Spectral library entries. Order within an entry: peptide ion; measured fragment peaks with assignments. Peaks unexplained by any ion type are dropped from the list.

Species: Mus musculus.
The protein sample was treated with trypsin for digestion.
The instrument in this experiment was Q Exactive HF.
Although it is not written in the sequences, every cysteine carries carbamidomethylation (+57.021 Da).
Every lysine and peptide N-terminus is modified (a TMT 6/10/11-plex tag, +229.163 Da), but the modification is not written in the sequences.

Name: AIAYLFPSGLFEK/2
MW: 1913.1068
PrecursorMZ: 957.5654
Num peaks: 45
120.081 10 immonium F
136.076 7 immonium Y
185.093 3 internal PS
185.129 2 internal IA
207.113 2 internal AY-CO
224.104 3 internal PSG-H2O
230.171 100 whole tag
233.165 2 internal LF-CO
235.108 4 internal AY
242.114 6 internal PSG
249.160 2 internal YL-CO
258.146 2 internal SGL
261.160 2 internal LF
273.213 27 a1
277.155 2 internal YL
301.208 73 b1
348.192 7 internal IAY
355.198 6 internal PSGL
359.250 1 y1-NH3
376.276 41 y1
386.297 22 a2
414.292 60 b2
457.334 8 a3
485.330 94 b3
487.308 3 y2-H2O
495.261 2 internal AYLF
502.267 3 internal PSGLF
505.319 19 y2
620.398 20 a4
631.310 2 internal PSGLFE
648.393 84 b4
652.388 21 y3
733.484 9 a5
761.478 44 b5
765.474 4 y4
822.495 11 y5
880.551 5 a6
891.512 1 y6-H2O
908.548 13 b6
909.533 11 y6
988.571 4 y7-H2O
1006.580 41 y7
1153.648 11 y8
1266.730 4 y9
1429.785 2 y10
Assignment confidence: 0.99

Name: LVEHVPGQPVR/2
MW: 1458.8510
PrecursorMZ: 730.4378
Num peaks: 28
101.072 5 immonium Q
102.056 10 immonium E
110.072 10 immonium H
112.087 3 immonium R-NH3
158.093 5 y1-NH3
175.119 19 y1
230.171 100 whole tag
283.140 9 internal PGQ
315.260 10 a1
343.255 18 b1
354.214 12 y3-NH3
366.177 7 internal VEH
371.241 5 y3
414.327 4 a2
442.323 10 b2
479.262 3 internal PGQPV
543.371 5 a3
545.314 7 b8++
571.367 20 b3
636.347 8 y6-NH3
653.375 19 y6
680.430 6 a4
708.425 18 b4
752.442 4 y7
807.493 8 b5
889.507 8 y8
1018.549 3 y9
1117.614 6 y10
Assignment confidence: 0.99

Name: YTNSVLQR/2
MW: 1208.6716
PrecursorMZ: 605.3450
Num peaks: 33
101.072 7 immonium Q
112.088 6 immonium R-NH3
136.076 6 immonium Y
157.109 1 y1-H2O
158.093 9 y1-NH3
175.119 41 y1
230.171 100 whole tag
285.121 4 internal TNS-H2O
286.151 10 y2-NH3
301.151 2 internal NSV
303.130 4 internal TNS
303.178 4 y2
365.240 7 a1
393.234 13 b1
399.235 6 y3-NH3
402.197 1 internal TNSV
416.262 5 y3
494.283 5 b2
515.332 2 y4
580.329 1 a3
602.365 3 y5
608.325 19 b3
667.364 13 a4
677.344 9 b4-H2O
695.358 39 b4
699.386 2 y6-NH3
716.409 3 y6
766.431 12 a5
776.415 5 b5-H2O
794.426 20 b5
817.453 8 y7
890.486 1 b6-NH3
907.509 5 b6
Assignment confidence: 0.99

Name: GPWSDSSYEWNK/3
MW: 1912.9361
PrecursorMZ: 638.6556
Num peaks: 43
102.056 8 immonium E
136.076 100 immonium Y
157.061 6 internal SS-H2O
159.092 76 immonium W
175.072 1 internal SS
185.056 3 internal SD-H2O
203.067 6 internal SD
223.108 12 internal SY-CO
230.171 80 whole tag
251.103 3 internal SY
259.197 2 a1
265.119 4 internal YE-CO
287.192 17 b1
293.114 5 internal YE
330.190 5 y3-NH3++
376.276 53 y1
384.245 5 b2
472.310 1 y2-H2O
473.292 12 y2-NH3
486.198 1 internal PWSD
490.320 74 y2
542.330 15 a3
570.325 26 b3
629.360 5 a4
657.357 16 b4
659.373 6 y3-NH3
676.400 42 y3
754.376 2 b5-H2O
772.384 50 b5
787.432 6 y4-H2O
805.442 13 y4
831.421 9 a6
841.406 12 b6-H2O
859.416 18 b6
918.454 16 a7
928.439 32 b7-H2O
946.448 27 b7
968.506 3 y5
1081.517 10 a8
1091.500 2 b8-H2O
1109.511 5 b8
1210.567 4 a9
1238.556 5 b9
Assignment confidence: 0.99